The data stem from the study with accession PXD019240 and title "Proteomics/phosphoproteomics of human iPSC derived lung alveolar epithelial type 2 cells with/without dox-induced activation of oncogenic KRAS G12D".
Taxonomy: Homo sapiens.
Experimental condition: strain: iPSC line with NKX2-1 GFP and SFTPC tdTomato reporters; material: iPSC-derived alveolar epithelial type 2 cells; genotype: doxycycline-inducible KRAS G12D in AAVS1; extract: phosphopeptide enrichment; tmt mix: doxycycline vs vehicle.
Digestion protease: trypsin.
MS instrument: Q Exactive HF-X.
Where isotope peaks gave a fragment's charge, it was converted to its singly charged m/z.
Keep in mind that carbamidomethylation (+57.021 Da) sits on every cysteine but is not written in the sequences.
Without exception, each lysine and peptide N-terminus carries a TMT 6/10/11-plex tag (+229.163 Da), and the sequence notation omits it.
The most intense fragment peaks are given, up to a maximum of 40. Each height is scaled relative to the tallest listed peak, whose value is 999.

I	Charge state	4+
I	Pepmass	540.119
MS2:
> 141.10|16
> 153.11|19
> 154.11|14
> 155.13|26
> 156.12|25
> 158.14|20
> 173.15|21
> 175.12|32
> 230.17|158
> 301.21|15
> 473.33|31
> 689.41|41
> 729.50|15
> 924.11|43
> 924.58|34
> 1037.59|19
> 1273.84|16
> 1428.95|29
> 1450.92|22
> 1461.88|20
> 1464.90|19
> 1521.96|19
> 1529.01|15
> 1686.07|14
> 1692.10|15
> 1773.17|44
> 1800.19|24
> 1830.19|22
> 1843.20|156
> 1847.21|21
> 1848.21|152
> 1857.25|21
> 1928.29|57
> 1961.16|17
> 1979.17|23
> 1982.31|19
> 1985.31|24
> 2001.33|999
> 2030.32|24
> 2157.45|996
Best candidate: AAKPKSGKPK - 90%
Modified residues: only the fixed ones; Chemical formula: C85[13C]20H182N19[15N]5O22; Matched intensity: 38%; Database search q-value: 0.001; From protein: Histone H1.3 (H1-3, P16402); Location: 200-209; Species: Homo sapiens; Stretches of unproven order: A2-K3, P4-K8, P9-K10
Identified fragments:
2157.45  p+
230.17  intact tag
473.33  y2+
1428.95  y7+
1857.25  y9+
729.50  b3+
301.21  b1+